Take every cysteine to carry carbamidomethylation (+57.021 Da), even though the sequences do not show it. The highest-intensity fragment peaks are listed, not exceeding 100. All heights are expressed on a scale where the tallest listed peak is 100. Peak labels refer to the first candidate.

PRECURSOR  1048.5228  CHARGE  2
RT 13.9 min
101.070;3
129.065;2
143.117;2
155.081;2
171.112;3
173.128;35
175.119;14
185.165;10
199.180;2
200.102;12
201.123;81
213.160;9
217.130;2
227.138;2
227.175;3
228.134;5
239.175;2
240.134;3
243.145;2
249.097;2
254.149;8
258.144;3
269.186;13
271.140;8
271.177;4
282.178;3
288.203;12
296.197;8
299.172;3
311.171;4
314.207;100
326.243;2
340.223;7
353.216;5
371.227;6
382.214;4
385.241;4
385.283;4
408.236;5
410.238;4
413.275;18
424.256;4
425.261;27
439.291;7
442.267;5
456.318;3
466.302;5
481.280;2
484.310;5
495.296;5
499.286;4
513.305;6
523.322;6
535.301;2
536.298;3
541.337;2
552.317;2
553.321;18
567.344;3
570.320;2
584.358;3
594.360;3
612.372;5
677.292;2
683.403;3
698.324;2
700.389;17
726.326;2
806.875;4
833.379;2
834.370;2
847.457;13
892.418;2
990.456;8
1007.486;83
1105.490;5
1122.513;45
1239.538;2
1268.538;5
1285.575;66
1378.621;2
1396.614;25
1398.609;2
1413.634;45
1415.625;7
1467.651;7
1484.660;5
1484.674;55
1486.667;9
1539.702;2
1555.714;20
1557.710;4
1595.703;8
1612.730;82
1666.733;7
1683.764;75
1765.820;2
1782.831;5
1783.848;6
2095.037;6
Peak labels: Q immonium at 101.070, int(AG) at 129.065, int(VA-28) at 143.117, int(VA) at 171.112, a2 at 173.128, y1 at 175.119, int(LV-28) at 185.165, int(LL-28) at 199.180, int(AQ) at 200.102, b2 at 201.123, int(LV) at 213.160, int(LL) at 227.175, int(VAG) at 228.134, int(AAQ) at 271.140, y2-17 at 271.177, y2 at 288.203, b3-18 at 296.197, int(VAGA) at 299.172, b3 at 314.207, int(LLV) at 326.243, a4 at 385.283, y3-17 at 408.236, b4 at 413.275, y3 at 425.261, a5 at 456.318, b5-18 at 466.302, b5 at 484.310, b6-18 at 523.322, y4-17 at 536.298, b6 at 541.337, y4 at 553.321, b7-18 at 594.360, b7 at 612.372, b8 at 683.403, y5 at 700.389, y13^2 at 806.875, y14-18^2 at 833.379, y6 at 847.457, y7-17 at 990.456, y7 at 1007.486, y8-17 at 1105.490, y8 at 1122.513, y9-17 at 1268.538, y9 at 1285.575, y10-17 at 1396.614, y10 at 1413.634, y11-17 at 1467.651, y11 at 1484.674, y12 at 1555.714, y13-17 at 1595.703, y13 at 1612.730, y14-17 at 1666.733, y14 at 1683.764, y15-17 at 1765.820, y15 at 1782.831, y15 iso1 at 1783.848
Call: SLLVAGAAQYDCFFQHLR
Probability correct: 0.99
Alternative assignments: none close
Error: +0.1 ppm
Backbone bonds with an ion: 16 of 17
Neutral mass: 2095.031 Da
Residues whose order the peaks leave open: S1-L2

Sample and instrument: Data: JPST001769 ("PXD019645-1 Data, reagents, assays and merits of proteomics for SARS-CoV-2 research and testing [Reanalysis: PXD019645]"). Peptides were produced with trypsin as the protease. These spectra were measured on Orbitrap Fusion Lumos.